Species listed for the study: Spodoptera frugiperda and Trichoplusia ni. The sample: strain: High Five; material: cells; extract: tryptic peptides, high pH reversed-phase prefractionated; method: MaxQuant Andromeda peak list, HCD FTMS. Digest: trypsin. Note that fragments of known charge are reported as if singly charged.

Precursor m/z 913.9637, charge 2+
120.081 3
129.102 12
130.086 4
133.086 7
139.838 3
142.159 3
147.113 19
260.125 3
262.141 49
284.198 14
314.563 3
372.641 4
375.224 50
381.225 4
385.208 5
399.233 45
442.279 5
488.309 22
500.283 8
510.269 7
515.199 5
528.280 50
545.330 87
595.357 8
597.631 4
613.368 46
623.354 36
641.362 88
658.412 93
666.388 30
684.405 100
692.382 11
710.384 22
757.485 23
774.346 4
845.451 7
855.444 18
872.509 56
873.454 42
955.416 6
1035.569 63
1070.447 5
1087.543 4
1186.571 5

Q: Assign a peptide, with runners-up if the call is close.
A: ELREIC[+47.9847]YDVLGLLDK (90%)

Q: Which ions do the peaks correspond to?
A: {"658.412": "y6", "641.362": "b5", "545.330": "y5", "1035.569": "y9", "872.509": "y8", "528.280": "b4", "375.224": "y3", "262.141": "y2", "613.368": "a5", "399.233": "b3", "623.354": "b5-H2O", "757.485": "y7", "488.309": "y4", "147.113": "y1", "284.198": "int(LGL)", "129.102": "y1-H2O", "500.283": "a4", "510.269": "b4-H2O", "955.416": "b7", "385.208": "int(DVLG)", "1186.571": "y10", "1070.447": "b8", "381.225": "b3-H2O", "774.346": "b6-H2O", "130.086": "y1-NH3"}

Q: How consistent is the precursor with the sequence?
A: That is an error of -0.2 ppm, since the calculated m/z is 913.9639.

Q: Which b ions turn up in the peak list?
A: b3, b4, b5, b7 and b8.

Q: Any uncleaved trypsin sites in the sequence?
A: 1: after R3.

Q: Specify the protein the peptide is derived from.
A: 14-3-3 protein zeta (SFRICE_004363, A0A2H1VZS1, Spodoptera frugiperda), residues 91 to 105; it is shared, with other genes numbering 2.